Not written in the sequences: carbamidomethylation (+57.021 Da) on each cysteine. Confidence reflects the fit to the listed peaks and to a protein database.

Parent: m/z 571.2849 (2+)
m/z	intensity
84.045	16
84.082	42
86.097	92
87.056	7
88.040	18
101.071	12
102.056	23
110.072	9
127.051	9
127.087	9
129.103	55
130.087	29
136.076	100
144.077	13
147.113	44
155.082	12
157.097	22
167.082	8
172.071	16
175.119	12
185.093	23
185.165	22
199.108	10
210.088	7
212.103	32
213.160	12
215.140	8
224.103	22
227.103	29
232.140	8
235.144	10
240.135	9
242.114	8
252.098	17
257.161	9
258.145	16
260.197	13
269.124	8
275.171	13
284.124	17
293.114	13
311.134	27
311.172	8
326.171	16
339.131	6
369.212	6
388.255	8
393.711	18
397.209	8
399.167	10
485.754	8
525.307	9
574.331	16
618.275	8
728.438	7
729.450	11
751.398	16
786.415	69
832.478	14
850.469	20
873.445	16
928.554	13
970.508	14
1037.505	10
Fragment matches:
147.113 y1
275.171 y2
388.255 y3
574.331 y4
786.415 y6
393.711 y6²⁺
873.445 y7
970.508 y8
485.754 y8²⁺
172.071 b2
269.124 b3
129.103 y1-H2O
130.087 y1-NH3
257.161 y2-H2O
258.145 y2-NH3
252.098 b3-NH3
339.131 b4-NH3
87.056 a1
144.077 a2
224.103 internal GPS-H2O
242.114 internal GPS
399.167 internal PDW
84.045 imm. Q-NH3
84.082 imm. K-NH3
86.097 imm. L/I
88.040 imm. D
101.071 imm. Q
Candidate: NGPSPDWLQK
Chance of being right: 99%
PTMs: none
Formula: C51H76N14O16
Observed mass: 1140.555 Da
Stretches of unproven order: N1-G2, P5-D6

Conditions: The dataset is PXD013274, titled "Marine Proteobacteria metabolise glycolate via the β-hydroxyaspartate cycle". Source species: Paracoccus denitrificans PD1222. The protease used was trypsin. MS instrument: Q Exactive.